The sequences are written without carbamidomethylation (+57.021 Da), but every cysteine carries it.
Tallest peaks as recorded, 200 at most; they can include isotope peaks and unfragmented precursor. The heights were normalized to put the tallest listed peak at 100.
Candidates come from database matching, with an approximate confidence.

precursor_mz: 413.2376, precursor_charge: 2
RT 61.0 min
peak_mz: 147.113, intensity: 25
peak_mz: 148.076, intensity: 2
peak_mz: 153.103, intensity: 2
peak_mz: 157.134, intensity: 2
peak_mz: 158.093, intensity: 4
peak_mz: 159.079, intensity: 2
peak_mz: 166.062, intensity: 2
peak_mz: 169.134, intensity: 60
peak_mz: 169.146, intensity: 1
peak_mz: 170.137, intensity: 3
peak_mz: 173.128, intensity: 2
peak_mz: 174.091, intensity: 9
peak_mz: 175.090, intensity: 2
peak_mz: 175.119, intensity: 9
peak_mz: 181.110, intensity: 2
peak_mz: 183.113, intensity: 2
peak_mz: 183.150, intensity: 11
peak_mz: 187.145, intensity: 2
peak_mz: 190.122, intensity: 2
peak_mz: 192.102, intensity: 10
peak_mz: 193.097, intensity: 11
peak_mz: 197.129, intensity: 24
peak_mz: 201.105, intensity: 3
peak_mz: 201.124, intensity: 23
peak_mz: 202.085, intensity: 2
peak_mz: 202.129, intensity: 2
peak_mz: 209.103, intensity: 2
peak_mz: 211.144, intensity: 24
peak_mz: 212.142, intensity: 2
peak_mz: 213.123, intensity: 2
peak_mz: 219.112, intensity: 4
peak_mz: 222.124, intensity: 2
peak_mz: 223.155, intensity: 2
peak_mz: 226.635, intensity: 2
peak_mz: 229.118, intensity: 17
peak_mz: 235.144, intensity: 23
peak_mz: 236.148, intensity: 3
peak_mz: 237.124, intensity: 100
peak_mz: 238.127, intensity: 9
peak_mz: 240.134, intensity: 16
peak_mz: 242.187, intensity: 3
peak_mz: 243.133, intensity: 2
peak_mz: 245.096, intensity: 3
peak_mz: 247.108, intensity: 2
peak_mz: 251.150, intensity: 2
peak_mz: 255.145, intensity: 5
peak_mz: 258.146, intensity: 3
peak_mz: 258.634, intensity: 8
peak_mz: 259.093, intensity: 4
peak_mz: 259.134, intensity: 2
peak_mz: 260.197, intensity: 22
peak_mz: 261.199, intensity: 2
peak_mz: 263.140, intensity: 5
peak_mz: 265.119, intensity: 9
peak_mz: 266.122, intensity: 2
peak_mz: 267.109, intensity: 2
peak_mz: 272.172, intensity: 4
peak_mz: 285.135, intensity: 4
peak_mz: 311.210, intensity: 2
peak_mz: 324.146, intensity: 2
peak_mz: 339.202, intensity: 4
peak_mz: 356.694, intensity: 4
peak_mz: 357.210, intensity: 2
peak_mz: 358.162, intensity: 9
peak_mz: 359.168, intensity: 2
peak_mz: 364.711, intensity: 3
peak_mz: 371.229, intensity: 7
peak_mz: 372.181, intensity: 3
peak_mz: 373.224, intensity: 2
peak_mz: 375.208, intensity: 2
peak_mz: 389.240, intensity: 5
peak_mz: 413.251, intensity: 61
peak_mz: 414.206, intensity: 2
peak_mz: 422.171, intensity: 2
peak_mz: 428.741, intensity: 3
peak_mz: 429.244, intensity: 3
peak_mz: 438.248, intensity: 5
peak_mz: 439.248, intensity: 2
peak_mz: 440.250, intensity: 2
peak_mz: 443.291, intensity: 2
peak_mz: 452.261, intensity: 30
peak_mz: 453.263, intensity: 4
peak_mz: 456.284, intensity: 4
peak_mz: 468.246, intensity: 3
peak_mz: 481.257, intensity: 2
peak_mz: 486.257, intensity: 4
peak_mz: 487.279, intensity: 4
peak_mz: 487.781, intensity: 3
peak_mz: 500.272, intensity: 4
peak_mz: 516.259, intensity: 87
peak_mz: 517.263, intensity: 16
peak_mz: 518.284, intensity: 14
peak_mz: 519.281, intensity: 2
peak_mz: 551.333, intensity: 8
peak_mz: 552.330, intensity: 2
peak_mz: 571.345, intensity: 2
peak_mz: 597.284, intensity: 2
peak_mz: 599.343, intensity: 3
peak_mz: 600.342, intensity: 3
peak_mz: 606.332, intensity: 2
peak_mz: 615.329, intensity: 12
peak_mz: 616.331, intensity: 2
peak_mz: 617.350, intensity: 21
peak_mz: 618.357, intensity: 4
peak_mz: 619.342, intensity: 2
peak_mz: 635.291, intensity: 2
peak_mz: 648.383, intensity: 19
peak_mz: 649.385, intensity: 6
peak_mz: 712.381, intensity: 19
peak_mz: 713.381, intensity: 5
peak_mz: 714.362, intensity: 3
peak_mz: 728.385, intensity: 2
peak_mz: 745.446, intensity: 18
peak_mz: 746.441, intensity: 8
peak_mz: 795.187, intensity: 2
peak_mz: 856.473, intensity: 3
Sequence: IPVPM(+15.99)PR (confidence 0.95)
PTMs: oxidation on M5; Molecular formula: C37H64N10O9S; Precursor mass error: +3.4 ppm; Backbone bonds with an ion: 5 of 6; Observed mass: 824.461 Da
Assigned peaks: y1-NH3 at 158.093, y1 at 175.119, a2 at 183.150, b2 at 211.144, y4-CH4SO(2+) at 226.635, y2-NH3 at 255.145, y4(2+) at 258.634, y4(2+) iso1 at 259.134, y2 at 272.172, y6(2+) at 356.694, y4-CH4SO at 452.261, y4-CH4SO iso1 at 453.263, y4 at 516.259, y4 iso1 at 517.263, y5-CH4SO at 551.333, y5 at 615.329, y5 iso1 at 616.331, y6-CH4SO at 648.383, y6-CH4SO iso1 at 649.385, y6 at 712.381, y6 iso1 at 713.381
Further peaks fit a co-eluting peptide: TYVEKVEELK (3+), giving y1 at 147.113, y2 at 260.197, b2 at 265.119, y3 at 389.240, y4 at 518.284, y5 at 617.350, y6 at 745.446

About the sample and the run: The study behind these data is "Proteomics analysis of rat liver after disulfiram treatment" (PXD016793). Sample: Rattus norvegicus. Experimental condition: strain: Sprague-Dawley; material: liver; treatment: disulfiram; dose: 100 mg/kg body weight; medium: standard diet; time: 12 weeks. The proteins underwent trypsin digestion. Note that the data were acquired on Q Exactive with HCD fragmentation.